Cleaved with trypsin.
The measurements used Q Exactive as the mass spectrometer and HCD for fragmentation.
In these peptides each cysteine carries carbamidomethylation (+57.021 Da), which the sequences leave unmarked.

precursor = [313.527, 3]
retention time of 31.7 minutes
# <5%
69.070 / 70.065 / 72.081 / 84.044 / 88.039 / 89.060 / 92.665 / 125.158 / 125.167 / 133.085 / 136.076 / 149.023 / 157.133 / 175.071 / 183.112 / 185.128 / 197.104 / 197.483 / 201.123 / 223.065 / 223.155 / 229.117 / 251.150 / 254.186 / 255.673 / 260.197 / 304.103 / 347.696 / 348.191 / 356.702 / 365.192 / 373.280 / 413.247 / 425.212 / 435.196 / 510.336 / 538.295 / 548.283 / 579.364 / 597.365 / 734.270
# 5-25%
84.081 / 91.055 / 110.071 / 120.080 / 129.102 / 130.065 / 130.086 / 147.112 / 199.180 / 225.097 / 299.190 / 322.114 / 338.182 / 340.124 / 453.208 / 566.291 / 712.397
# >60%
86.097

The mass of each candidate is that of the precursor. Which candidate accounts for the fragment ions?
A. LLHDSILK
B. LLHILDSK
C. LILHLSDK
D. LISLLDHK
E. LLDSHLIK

LLDSHLIK, option E. b and y ions matched: 7 for A, 4 for B, 4 for C, 4 for D and 11 for E.

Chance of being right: 99%
Annotated peaks:
immonium K-NH3: 84.081
immonium L/I: 86.097
immonium D: 88.039
immonium H: 110.071
y1-H2O: 129.102
y1-NH3: 130.086
y1: 147.112
int SH-CO: 197.104
a2: 199.180
int LD-CO: 201.123
int HL-CO: 223.155
int SH: 225.097
int LD: 229.117
int HL: 251.150
y4 2+: 255.673
y2: 260.197
y5 2+: 299.190
int DSH-H2O: 322.114
int SHL: 338.182
int DSH: 340.124
y6-H2O 2+: 347.696
y6-NH3 2+: 348.191
y6 2+: 356.702
y3: 373.280
y7 2+: 413.247
int LDSH: 453.208
y4: 510.336
a5: 538.295
b5-H2O: 548.283
b5: 566.291
y5-H2O: 579.364
y5: 597.365
y6: 712.397